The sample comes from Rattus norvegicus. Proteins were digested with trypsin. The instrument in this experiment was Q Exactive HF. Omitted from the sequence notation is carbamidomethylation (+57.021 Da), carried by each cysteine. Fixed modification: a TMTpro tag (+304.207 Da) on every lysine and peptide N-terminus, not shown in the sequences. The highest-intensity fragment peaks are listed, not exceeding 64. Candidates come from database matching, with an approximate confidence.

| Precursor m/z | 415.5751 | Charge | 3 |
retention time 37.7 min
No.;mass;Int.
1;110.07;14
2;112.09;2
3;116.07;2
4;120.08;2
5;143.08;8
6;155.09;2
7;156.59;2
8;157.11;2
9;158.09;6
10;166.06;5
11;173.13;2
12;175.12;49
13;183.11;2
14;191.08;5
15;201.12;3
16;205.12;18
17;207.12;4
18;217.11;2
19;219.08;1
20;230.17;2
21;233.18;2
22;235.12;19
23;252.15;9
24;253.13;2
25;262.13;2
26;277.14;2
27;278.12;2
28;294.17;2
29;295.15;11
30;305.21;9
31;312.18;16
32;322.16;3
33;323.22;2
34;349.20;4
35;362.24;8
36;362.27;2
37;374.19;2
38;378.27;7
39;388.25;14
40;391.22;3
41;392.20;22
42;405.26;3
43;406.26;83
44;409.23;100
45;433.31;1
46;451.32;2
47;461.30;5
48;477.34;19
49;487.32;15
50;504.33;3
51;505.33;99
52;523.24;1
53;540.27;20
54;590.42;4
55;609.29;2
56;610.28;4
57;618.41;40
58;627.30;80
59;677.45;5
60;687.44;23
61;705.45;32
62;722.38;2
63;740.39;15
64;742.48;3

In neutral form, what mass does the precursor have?
Take the m/z, subtract 1.00728, multiply what remains by 3, and you get 1243.703 Da.

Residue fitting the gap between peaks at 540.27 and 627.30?
Observed difference: 87.03. Matching residue: serine (S). Residue mass: 87.03.

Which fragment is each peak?
y1 +R = 175.12, y2 +H = 312.18, y2 2+ = 156.59, y3 +P = 409.23, y3 2+ = 205.12, y4 +M = 540.27, y5 +S = 627.30, y6 +L = 740.39, b1 +T = 406.26, b2 +V = 505.33, b3 +L = 618.41, b4 +S = 705.45, y1-H2O = 157.11, y1-NH3 = 158.09, y2-H2O = 294.17, y2-NH3 = 295.15, y3-H2O = 391.22, y3-NH3 = 392.20, y4-NH3 = 523.24, y5-H2O = 609.29, y5-NH3 = 610.28, y6-H2O = 722.38, b2-H2O = 487.32, b4-H2O = 687.44, a1 = 378.27, a2 = 477.34, a3 = 590.42, a4 = 677.45, internal LS-CO = 173.13, internal LS-H2O = 183.11, internal SM-CO = 191.08, internal LS = 201.12, internal PH-CO = 207.12, internal SM = 219.08, internal PH = 235.12, immonium H = 110.07, immonium R-NH3 = 112.09, cleaved tag = 305.21

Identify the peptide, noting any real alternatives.
TVLSMPHR
How sure: 99%

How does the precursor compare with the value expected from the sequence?
Against the calculated m/z of 415.5750, the error is +0.2 ppm.

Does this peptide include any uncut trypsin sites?
No missed cleavages.